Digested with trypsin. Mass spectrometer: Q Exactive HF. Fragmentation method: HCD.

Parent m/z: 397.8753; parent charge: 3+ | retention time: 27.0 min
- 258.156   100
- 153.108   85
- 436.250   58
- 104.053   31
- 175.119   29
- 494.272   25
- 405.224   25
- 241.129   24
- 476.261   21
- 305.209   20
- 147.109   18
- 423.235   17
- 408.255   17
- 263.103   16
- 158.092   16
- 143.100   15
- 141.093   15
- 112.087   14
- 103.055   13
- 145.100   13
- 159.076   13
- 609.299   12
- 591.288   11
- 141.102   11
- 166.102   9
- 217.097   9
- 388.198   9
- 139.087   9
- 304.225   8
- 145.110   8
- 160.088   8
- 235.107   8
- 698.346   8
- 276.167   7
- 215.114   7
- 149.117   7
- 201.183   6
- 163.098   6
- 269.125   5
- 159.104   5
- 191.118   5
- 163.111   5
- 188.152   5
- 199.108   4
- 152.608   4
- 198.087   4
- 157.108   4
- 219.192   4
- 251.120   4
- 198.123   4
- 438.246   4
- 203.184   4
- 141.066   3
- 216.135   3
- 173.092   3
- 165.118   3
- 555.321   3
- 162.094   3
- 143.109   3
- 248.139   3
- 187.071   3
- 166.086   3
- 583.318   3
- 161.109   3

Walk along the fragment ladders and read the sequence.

At charge 3+, a precursor m/z of 397.8753 gives a neutral mass of 1190.604 Da.

From the C-terminus, the y series, with water plus one proton (19.018) as its origin:
y1 175.119: +156.101 = R
y2 276.167: +101.048 = T
y3 423.235: +147.068 = F
y4 494.272: +71.037 = A
y5 609.299: +115.027 = D
Last y ion to whole peptide (MH+): 582.31 = perhaps D + Y, or F + M, after taking off the terminal +304.21 (order unknown)

b ladder, read from the N-terminal end, beginning with a proton (1.007):
b1 436.250: +435.243 = M with the terminal +304.21
b2 583.318: +147.068 = F
b3 698.346: +115.028 = D

The peptide comes out as (itraq8)-MFDAFTR, calculated mass 1190.606 Da.

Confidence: 99%
Peaks accounted for:
104.053: imm. M
112.087: imm. R-17
157.108: y1-18
158.092: y1-17
159.076: internal-DA-28
175.119: y1
187.071: internal-DA
235.107: internal-FD-28
258.156: y2-18
263.103: internal-FD
276.167: y2
405.224: y3-18
408.255: a1
423.235: y3
436.250: b1
476.261: y4-18
494.272: y4
555.321: a2
583.318: b2
591.288: y5-18
609.299: y5
698.346: b3